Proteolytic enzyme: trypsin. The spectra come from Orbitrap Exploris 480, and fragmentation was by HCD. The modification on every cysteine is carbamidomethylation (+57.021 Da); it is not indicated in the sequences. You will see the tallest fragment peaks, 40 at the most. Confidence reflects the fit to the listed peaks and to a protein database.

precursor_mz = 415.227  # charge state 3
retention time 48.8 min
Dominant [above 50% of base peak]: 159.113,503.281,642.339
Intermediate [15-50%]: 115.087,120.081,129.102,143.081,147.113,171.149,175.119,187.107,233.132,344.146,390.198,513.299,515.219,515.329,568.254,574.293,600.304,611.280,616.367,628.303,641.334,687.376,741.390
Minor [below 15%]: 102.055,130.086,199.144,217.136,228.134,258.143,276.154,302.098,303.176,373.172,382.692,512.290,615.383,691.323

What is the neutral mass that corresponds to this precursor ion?
1242.659 Da, which is the difference m/z − 1.00728 multiplied by 3.

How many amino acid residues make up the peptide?
Peptide length = 10 residues.

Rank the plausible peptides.
* NDRELLLNEK [secure, 99%]

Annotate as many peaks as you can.
102.055 -> E immonium, 129.102 -> y1-H2O, 130.086 -> y1-NH3, 147.113 -> y1, 258.143 -> y2-H2O, 276.154 -> y2, 373.172 -> y3-NH3, 390.198 -> y3, 503.281 -> y4, 515.219 -> b4, 611.280 -> b5-NH3, 616.367 -> y5, 628.303 -> b5, 741.390 -> b6

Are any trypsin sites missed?
missed=1; after R3.